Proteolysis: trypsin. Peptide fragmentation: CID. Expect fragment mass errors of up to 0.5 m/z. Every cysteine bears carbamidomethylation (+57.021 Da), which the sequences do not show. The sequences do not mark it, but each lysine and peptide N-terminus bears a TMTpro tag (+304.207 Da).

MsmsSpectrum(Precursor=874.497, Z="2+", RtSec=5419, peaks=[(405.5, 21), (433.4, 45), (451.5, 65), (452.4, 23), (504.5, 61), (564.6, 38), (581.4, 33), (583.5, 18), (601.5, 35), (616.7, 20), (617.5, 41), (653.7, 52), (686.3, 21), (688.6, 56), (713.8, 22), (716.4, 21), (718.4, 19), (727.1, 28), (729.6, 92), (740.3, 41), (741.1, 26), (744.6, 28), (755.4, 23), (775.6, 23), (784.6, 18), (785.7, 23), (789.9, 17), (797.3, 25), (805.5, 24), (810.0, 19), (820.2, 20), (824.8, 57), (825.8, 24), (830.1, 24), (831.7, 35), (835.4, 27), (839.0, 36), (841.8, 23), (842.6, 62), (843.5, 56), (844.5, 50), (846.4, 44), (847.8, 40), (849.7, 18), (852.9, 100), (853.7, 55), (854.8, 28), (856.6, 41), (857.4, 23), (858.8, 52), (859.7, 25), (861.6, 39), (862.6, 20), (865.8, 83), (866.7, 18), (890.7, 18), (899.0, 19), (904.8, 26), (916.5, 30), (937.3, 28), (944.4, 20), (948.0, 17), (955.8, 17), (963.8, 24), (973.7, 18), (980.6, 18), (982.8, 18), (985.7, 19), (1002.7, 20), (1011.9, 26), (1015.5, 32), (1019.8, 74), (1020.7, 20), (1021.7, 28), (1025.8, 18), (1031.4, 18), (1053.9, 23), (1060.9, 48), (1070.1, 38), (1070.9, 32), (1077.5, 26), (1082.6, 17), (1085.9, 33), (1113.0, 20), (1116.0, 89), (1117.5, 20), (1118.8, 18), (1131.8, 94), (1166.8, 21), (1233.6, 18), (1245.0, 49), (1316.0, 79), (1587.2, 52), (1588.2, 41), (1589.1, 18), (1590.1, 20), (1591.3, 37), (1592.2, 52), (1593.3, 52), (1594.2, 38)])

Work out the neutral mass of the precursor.
(m/z − 1.00728) × 2 = 1746.979 Da.

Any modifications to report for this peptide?
No modifications to list.

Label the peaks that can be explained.
405.5: a1
433.4: b1
504.5: b2
617.5: b3
688.6: b4
729.6: y7
775.6: b5
865.8: precursor-18^2
904.8: b6
973.7: y9
1002.7: b7-17
1019.8: b7
1020.7: b7 isotope
1060.9: y10
1118.8: b8
1131.8: y11
1245.0: y12
1316.0: y13

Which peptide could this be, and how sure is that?
QALASEDVTALLGR
Certainty: high